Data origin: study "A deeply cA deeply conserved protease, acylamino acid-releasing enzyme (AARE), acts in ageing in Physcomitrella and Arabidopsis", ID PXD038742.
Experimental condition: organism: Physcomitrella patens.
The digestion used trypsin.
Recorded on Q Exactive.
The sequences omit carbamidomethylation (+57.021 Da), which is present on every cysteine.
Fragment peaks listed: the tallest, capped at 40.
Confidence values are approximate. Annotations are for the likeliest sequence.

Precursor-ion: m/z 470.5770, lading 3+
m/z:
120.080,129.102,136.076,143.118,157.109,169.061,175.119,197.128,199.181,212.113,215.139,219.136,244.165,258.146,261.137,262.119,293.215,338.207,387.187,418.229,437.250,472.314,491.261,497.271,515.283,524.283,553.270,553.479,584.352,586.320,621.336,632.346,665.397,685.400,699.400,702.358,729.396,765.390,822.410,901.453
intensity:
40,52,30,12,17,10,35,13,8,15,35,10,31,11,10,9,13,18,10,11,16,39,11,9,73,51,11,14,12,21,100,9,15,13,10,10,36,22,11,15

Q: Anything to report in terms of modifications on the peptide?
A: No modification to report.

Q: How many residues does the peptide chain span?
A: A total of 13 residues.

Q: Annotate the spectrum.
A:
120.080 immonium F
136.076 immonium Y
157.109 y1-H2O
175.119 y1
437.250 y3
491.261 b4
524.283 y4
621.336 y5
702.358 b7
765.390 y7
822.410 y8
901.453 y9-H2O

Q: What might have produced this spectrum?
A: TKFNPGGSPSYVR
Est. probability: 99%
Not ruled out: nothing close
Probable co-eluting peptide: EILAPPSSK (2+, m/z 471.27): y4 418.229, y5 515.283, y6 586.320, y7 699.400